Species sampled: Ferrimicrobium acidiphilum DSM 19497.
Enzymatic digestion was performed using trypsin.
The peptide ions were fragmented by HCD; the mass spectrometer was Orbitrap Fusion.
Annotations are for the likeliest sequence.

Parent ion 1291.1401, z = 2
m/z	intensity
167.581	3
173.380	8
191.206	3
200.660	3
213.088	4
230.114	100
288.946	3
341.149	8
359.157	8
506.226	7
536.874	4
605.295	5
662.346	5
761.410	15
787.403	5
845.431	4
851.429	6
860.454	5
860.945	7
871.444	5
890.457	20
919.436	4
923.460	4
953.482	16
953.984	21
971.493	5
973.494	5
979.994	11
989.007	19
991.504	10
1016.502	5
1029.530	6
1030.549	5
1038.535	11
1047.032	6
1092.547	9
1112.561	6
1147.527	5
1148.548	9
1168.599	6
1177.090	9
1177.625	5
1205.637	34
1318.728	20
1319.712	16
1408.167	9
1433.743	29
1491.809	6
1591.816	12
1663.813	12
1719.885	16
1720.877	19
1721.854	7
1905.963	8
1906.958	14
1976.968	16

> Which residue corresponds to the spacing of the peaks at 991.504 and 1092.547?
Gap 101.043: threonine (T), residue mass 101.048.

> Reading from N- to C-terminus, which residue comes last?
The residue is asparagine (N).

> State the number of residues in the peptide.
22 residues.

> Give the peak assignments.
230.114  y2
1205.637  b10
1433.743  b12
953.984  b16^2+ 13C
1318.728  b11
890.457  b7
989.007  b17^2+
1720.877  b15 13C
953.482  b16^2+
1719.885  b15
761.410  b6
1906.958  b16 13C
1591.816  b14
979.994  b17-18^2+
1038.535  b18^2+
991.504  b8
1092.547  b9
1148.548  y10
359.157  y3
1905.963  b16
341.149  y3-18
506.226  y4
851.429  b15-18^2+
1029.530  b18-18^2+
787.403  b14-18^2+
973.494  b8-18
662.346  b5
860.454  b15^2+
605.295  y5
213.088  y2-17

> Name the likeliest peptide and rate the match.
RLFNMVETTILDGTQWAVFEPN
Probability: 0.99

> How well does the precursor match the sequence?
The error is -1.0 ppm relative to the theoretical m/z of 1291.1414.

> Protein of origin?
Phage tail sheath protein (FEAC_28460, A0A0D8FR14), residues 420 to 441.

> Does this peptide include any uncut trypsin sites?
Yes: after R1 (1 in all).